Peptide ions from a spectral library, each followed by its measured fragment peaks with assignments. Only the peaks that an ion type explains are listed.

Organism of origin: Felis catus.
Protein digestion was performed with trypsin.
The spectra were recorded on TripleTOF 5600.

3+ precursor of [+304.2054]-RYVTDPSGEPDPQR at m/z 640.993
<pre>
136.078	3.1% (imm. Y)
157.098	2.4% (internal PS-CO)
175.120	17.4% (y1)
185.093	4.7% (internal PS)
213.087	7.1% (internal DP)
226.119	6.9% (internal PQ)
286.155	3.6% (y2-NH3)
371.157	6.2% (internal PSGE)
383.204	11.9% (y3-NH3)
400.232	100.0% (y3)
461.259	3.1% (b5-H2O^2)
461.318	2.9% (b1)
583.234	3.6% (internal PSGEPD)
595.276	2.3% (y5-NH3)
612.308	9.3% (y5)
635.309	2.7% (p-NH3^3)
695.449	4.4% (a3)
723.449	5.3% (b3)
798.362	2.5% (y7)
824.506	2.3% (b4)
885.399	2.4% (y8)
922.491	5.8% (b5-NH3)
939.518	47.7% (b5)
982.454	14.7% (y9)
1036.567	3.1% (b6)
1521.770	3.6% (b11)
1920.964	5.2% (p)
</pre>
Probability: 99%

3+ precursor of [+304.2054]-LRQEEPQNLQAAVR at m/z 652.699
<pre>
158.094	9.2% (y1-NH3)
175.120	39.3% (y1)
257.161	9.1% (y2-NH3)
271.142	7.1% (internal QAA)
305.210	8.6% (cleaved tag)
328.200	7.3% (y3-NH3)
340.164	15.1% (internal PQN)
345.221	7.9% (y3)
416.253	35.8% (b4^2)
418.295	21.7% (b1)
527.296	15.3% (y5-NH3)
544.321	32.4% (y5)
557.364	11.6% (b2-NH3)
657.409	21.7% (y6)
685.420	12.0% (b3-NH3)
706.893	6.1% (b9^2)
771.445	37.9% (y7)
814.465	12.0% (b4-NH3)
882.465	10.6% (y8-NH3)
882.499	6.0% (b13-H2O^2)
899.511	9.2% (y8)
932.553	33.0% (a5)
943.517	10.3% (b5-NH3)
960.544	23.0% (b5)
996.570	40.8% (y9)
1057.593	14.3% (b6)
1185.653	17.3% (b7)
1299.708	29.5% (b8)
1956.096	100.0% (p)
</pre>
Probability: 99%

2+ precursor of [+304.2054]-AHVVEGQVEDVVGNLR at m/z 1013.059
<pre>
175.118	34.0% (y1)
305.208	29.8% (cleaved tag)
376.246	100.0% (b1)
485.311	42.7% (a2)
513.300	55.6% (b2)
612.375	60.9% (b3)
657.411	68.1% (y6)
711.459	43.0% (b4)
772.446	29.0% (y7)
1025.562	21.5% (b7)
1185.624	42.3% (y11)
1314.644	23.7% (y12)
1368.693	25.1% (b10)
1413.746	36.2% (y13)
</pre>
Probability: 99%

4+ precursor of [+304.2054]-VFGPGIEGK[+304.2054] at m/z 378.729
<pre>
305.210	49.7% (cleaved tag)
376.285	14.8% (a1)
404.275	100.0% (b1)
451.327	13.7% (y1)
508.331	41.4% (y2)
551.344	21.8% (b2)
608.372	41.4% (b3)
637.379	19.7% (y3)
762.441	12.9% (b5)
807.484	8.3% (y5)
</pre>
Probability: 99%

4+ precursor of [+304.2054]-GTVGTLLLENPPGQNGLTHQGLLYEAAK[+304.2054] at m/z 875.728
<pre>
110.071	23.1% (imm. H)
136.075	49.0% (imm. Y)
283.141	12.5% (internal PGQ)
362.237	19.2% (b1)
451.321	41.0% (y1)
463.280	28.4% (b2)
522.349	20.1% (y2)
562.346	41.9% (b3)
593.400	31.0% (y3)
619.378	23.1% (b4)
702.408	55.3% (b5-H2O)
720.417	75.4% (b5)
722.432	19.7% (y4)
815.470	13.3% (y12-H2O^2)
815.501	13.0% (b6-H2O)
833.518	88.1% (b6)
885.511	17.0% (y5)
946.580	100.0% (b7)
998.597	16.2% (y6)
1302.759	12.4% (b10)
</pre>
Probability: 90%